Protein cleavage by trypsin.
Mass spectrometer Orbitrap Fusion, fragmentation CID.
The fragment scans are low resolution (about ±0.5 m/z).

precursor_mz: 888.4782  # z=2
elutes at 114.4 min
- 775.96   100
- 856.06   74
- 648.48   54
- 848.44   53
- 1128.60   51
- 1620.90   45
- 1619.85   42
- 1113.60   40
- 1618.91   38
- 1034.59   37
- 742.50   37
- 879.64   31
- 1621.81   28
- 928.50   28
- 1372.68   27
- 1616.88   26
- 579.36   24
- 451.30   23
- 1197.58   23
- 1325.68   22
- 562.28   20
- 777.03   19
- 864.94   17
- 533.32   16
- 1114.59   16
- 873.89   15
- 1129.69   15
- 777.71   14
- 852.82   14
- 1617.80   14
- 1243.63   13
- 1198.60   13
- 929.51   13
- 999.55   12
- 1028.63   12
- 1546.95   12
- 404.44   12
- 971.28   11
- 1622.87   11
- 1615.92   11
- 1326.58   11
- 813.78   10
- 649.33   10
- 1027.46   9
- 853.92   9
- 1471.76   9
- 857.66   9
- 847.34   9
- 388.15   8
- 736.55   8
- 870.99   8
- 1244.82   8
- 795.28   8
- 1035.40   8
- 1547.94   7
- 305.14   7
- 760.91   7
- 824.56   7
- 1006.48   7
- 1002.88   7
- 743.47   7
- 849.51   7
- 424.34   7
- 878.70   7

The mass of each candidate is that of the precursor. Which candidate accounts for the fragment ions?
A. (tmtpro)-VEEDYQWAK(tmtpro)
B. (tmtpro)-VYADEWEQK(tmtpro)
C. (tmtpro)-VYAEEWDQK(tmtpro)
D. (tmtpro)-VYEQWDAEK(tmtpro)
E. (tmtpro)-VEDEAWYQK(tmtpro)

E fits best.

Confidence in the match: secure
Interpreted peaks:
ion	m/z
b3	648.48
b5	848.44
y6	1128.60
b6	1034.59
y3	742.50
prec-18(2+)	879.64
y4	928.50
y8	1372.68
y2	579.36
y1	451.30
b7	1197.58
b8	1325.68
y2-17	562.28
b2	533.32
y6 M+1	1129.69
y7	1243.63
b7 M+1	1198.60
y4 M+1	929.51
y5	999.55
b1	404.44
b8 M+1	1326.58
b3 M+1	649.33
y7 M+1	1244.82
b6 M+1	1035.40
a6	1006.48
y3 M+1	743.47
b5 M+1	849.51